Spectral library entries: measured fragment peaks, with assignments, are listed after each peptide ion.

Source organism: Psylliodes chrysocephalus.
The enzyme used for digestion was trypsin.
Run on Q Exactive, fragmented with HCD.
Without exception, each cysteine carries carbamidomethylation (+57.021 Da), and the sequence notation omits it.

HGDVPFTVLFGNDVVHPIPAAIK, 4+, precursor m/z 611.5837
969.497;191
966.508;145 (b9)
945.596;192 (y9)
929.475;193
880.442;125
863.496;173
859.949;208
859.455;115
853.419;590 (b8)
846.519;474 (y8)
835.405;173 (b8-H2O)
822.425;235
804.469;118
795.954;411 (y15 2+)
794.434;349
793.934;125
769.362;193
754.352;571 (b7)
739.413;1000 (y14 2+)
736.342;829 (b7-H2O)
735.395;163
729.915;111
709.461;646 (y7)
678.354;207
665.877;845 (y13 2+)
653.303;380 (b6)
637.388;130
630.315;184
622.286;124
588.329;212
580.289;115
499.325;507 (y5)
498.334;113
493.248;121
478.265;180
447.260;179
423.763;112 (y8 2+)
423.296;132
419.266;432
418.208;396 (b8-H2O 2+)
409.183;820 (b4)
404.211;221
402.247;110
377.679;113 (b7 2+)
368.674;502 (b7-H2O 2+)
334.177;571
328.167;184
310.212;239
310.113;130 (b3)
277.154;209
260.197;187 (y2)
253.622;258 (b5 2+)
249.160;145
240.134;119 (int(PAA))
233.165;235
228.134;151
217.137;295
211.143;124 (int(PI))
201.124;125 (int(TV))
200.140;141
197.129;184 (int(VP))
185.165;127
173.129;138 (int(TV-CO))
169.134;366 (int(VP-CO))
Confidence: firm, 99%